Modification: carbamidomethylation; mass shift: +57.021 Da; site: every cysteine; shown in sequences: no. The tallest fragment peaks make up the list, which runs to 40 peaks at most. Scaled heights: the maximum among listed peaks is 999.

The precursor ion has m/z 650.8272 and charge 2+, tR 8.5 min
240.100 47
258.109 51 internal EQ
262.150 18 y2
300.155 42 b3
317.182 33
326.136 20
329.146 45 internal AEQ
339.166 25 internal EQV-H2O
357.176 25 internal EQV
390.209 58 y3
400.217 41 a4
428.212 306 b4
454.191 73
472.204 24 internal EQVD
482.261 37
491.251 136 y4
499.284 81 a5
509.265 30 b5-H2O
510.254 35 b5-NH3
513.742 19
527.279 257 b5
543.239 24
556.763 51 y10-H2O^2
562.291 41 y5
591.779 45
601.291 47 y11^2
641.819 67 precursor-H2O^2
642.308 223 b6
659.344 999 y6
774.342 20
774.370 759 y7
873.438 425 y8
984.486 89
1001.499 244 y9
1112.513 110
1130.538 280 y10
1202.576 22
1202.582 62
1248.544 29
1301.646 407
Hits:
* VAEQVDPATQSR	99%
Elemental formula: C53H89N17O21; Share of listed intensity explained: 81%; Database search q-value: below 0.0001; Protein: Membrane-fusion protein-like protein (Amuc_1060, B2UR01); Order taken from the database: S11-R12

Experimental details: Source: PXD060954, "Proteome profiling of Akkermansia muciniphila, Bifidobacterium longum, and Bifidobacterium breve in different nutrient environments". Sample from Akkermansia muciniphila ATCC BAA-835. Sample details: strain: ATCC BAA-835; treatment: monoculture; medium: BHI base medium; material: cell pellet; time: 24 h. Proteolytic enzyme: trypsin. The instrument was timsTOF Pro.